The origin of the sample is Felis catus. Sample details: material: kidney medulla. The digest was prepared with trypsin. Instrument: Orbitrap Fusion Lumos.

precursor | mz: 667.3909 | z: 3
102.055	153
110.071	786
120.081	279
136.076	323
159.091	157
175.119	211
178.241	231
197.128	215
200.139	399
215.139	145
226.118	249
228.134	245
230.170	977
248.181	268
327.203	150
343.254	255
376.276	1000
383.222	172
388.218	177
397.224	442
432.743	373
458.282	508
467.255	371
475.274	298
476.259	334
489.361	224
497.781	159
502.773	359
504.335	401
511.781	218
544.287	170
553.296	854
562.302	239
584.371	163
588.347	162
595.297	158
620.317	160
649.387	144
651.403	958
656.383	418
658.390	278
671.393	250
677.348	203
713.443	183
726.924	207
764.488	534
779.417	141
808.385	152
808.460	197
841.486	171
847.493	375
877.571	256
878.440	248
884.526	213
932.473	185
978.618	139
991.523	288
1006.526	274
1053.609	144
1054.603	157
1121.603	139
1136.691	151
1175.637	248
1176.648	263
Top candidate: [TMT6plex]-LDPTHASATLLFQK[TMT6plex]
Match confidence: 99%
Elemental formula: C86[13C]8H152N20[15N]2O25 | Theoretical neutral mass: 1999.1508 Da | Error: +0.0 ppm | Bond coverage: 12 of 13 | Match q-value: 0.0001 | Protein: Xanthine dehydrogenase/oxidase (XDH, Q9MYW6)
Ion assignments: immonium H (110.071) | immonium F (120.081) | int(TL-H2O) (197.128) | int(TL) (215.139) | tag ion (230.170) | b1 (343.254) | y1 (376.276) | b5-H2O++ (388.218) | b5++ (397.224) | b6++ (432.743) | b2 (458.282) | b7-H2O++ (467.255) | b7++ (476.259) | b8-H2O++ (502.773) | y2 (504.335) | b8++ (511.781) | b9-H2O++ (553.296) | b9++ (562.302) | y3 (651.403) | b4 (656.383) | y4 (764.488) | y5 (877.571) | y6 (978.618) | y8 (1136.691)